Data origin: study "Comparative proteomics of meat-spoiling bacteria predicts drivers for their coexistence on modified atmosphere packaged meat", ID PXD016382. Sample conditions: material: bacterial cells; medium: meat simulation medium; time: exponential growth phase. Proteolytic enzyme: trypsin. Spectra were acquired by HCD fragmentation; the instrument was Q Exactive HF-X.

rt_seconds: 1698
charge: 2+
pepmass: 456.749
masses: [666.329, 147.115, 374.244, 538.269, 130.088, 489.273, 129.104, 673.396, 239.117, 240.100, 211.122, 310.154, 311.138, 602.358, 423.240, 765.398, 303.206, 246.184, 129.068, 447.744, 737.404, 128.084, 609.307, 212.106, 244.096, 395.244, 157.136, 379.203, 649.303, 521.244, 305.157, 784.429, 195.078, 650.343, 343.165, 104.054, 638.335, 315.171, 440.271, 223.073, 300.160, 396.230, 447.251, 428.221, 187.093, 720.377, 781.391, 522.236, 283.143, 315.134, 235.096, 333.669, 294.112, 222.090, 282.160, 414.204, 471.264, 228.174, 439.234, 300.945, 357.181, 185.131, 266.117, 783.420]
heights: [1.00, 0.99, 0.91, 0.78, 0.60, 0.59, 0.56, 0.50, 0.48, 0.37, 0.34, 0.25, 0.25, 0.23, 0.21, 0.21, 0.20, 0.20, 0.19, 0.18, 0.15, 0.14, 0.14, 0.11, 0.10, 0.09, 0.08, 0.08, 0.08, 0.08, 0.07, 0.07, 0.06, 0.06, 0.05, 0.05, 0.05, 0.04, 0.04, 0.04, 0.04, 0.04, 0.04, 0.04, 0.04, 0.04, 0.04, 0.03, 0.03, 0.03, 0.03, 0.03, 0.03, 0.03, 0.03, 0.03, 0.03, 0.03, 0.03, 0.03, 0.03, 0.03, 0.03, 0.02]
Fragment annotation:
internal AG 129.068
y1-H2O 129.104
y1-NH3 130.088
y1 147.115
internal AI-CO 157.136
internal AI 185.131
a2 212.106
b2-H2O 222.090
b2-NH3 223.073
y2-H2O 228.174
b2 240.100
internal DAG 244.096
y2 246.184
a3 283.143
b3-NH3 294.112
internal AID 300.160
y3 303.206
b3 311.138
internal DAGV 343.165
internal IDAG 357.181
y4 374.244
internal QAID 428.221
precursor-H2O^2 447.744
y5-H2O 471.264
y5 489.273
b5-H2O 521.244
y6 602.358
b7-H2O 649.303
y7 673.396
y8-NH3 784.429
Putative IDs:
- (-17.03)-QQAIDAGVK (0.99)
Elemental formula: C39H65N11O14 | Theoretical neutral mass: 911.4712 Da | Backbone bonds with an ion: 7 of 8 | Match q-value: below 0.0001 | Protein's organism: Leuconostoc gelidum | Residues the ladder does not order: Q1-Q2